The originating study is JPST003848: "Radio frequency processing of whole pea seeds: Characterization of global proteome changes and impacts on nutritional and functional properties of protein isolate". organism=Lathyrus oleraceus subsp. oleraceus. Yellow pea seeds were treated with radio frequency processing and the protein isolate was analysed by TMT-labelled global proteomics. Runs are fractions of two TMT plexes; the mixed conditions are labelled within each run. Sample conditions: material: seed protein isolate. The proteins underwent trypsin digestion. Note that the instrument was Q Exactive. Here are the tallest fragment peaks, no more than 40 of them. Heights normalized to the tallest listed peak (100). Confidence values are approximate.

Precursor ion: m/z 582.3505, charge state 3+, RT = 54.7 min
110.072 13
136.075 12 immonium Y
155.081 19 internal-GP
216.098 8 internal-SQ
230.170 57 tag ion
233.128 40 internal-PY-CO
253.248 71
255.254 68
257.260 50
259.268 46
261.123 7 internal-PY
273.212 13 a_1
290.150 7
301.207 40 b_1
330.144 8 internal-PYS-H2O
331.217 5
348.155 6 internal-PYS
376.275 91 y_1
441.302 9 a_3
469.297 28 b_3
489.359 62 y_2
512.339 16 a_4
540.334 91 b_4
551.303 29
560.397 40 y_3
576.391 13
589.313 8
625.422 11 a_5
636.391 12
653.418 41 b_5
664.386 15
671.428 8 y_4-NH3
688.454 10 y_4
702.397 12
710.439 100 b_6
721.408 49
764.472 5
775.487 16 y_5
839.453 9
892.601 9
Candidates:
#1 [+229.1629]-APAALGPYSQAIK[+229.1629] [very high, 99%]
Molecular formula: C75[13C]8H135N17[15N]2O21 | Protein match: Uncharacterized protein (KIW84_054967, A0A9D5AJ66) | Organism: Pisum sativum